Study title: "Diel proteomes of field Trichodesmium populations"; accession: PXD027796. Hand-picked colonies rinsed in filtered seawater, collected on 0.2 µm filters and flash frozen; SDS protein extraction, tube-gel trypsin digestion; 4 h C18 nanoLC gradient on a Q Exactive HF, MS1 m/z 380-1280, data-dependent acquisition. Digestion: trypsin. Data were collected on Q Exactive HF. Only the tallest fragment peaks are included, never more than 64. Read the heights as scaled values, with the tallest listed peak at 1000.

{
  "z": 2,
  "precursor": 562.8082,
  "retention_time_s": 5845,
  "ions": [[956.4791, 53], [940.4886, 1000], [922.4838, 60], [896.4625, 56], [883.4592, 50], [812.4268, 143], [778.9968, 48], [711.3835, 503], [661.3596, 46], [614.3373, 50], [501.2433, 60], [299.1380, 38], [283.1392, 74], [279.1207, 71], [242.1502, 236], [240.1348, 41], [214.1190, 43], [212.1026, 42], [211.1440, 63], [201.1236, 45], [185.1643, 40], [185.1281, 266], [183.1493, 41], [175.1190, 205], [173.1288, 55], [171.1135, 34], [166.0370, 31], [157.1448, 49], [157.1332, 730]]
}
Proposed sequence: AIGATPIYYR - 0.99
PTMs: none | Formula: C53H81N13O14 | Calculated monoisotopic mass: 1123.6026 Da | Bonds covered: 7 of 9 | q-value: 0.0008 | Measured neutral mass: 1123.602 Da
Identified fragments:
ion	m/z
a2	157.1332
int. IG	171.1135
y1	175.1190
int. PI-CO	183.1493
b2	185.1281
int. PI	211.1440
b3	242.1502
y3	501.2433
y4	614.3373
y5	711.3835
y6	812.4268
y7	883.4592
y8-H2O	922.4838
y8	940.4886